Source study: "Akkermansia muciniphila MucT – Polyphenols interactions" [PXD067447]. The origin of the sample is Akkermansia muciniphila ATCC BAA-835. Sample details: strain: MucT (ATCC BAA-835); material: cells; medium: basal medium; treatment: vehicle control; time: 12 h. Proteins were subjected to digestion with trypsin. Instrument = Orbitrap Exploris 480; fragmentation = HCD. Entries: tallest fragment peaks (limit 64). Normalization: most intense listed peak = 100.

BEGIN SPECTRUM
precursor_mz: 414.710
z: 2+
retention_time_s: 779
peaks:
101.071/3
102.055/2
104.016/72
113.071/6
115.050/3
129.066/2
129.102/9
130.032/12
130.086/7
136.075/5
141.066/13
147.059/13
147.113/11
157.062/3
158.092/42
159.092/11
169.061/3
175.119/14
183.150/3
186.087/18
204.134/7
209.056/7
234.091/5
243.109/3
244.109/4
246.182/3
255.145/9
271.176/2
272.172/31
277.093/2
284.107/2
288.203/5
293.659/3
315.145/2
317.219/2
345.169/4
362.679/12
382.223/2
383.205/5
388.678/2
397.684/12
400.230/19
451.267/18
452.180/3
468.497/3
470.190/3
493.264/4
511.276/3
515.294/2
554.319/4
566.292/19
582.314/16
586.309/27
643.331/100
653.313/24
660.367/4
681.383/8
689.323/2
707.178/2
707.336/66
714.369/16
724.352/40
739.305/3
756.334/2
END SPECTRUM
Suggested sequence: NAGWQPR [almost certain]
Modifications: none
Calculated mass: 827.4038 Da
Taxon: Akkermansia muciniphila
Neutral mass: 827.405 Da
Order not shown by the fragments: none
What each peak is: 175.119 y1 | 272.172 y2 | 400.230 y3 | 586.309 y4 | 293.659 y4++ | 643.331 y5 | 714.369 y6 | 186.087 b2 | 243.109 b3 | 255.145 y2-NH3 | 382.223 y3-H2O | 383.205 y3-NH3 | 169.061 b2-NH3 | 158.092 a2 | 315.145 int. AGW | 101.071 Q immonium | 159.092 W immonium